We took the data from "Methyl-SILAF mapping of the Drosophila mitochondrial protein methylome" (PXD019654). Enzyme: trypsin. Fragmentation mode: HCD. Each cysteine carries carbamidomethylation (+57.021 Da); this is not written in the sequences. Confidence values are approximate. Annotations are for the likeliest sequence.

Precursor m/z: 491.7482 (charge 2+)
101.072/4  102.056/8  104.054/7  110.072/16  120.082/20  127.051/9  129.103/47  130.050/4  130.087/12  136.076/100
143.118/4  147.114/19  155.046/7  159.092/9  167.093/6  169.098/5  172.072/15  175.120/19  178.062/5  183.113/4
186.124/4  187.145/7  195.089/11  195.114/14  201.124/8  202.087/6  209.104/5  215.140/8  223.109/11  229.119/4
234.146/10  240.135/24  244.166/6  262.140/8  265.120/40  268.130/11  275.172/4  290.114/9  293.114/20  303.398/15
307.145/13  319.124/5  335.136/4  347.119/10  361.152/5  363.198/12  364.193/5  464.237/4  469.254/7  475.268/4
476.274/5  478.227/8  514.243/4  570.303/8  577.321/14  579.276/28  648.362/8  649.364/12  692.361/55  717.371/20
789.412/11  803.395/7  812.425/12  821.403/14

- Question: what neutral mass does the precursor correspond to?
  981.482 Da [(m/z − 1.00728) × 2].

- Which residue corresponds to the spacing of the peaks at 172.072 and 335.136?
  The step is 163.064; tyrosine (Y) has residue mass 163.063 and matches it.

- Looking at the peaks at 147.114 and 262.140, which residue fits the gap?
  Gap of 115.026 observed, consistent with residue mass 115.027 for aspartate (D).

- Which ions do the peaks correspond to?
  [(129.103, "y1-H2O"), (130.087, "y1-NH3"), (136.076, "imm Y"), (147.114, "y1"), (155.046, "b2-NH3"), (172.072, "b2"), (262.140, "y2"), (307.145, "a3"), (335.136, "b3"), (476.274, "y4"), (577.321, "y5"), (648.362, "y6")]

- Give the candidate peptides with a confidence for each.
  GNYATLTDK (confidence 99%)

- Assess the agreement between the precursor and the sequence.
  The calculated value is m/z 491.7456, and the resulting error is +5.2 ppm.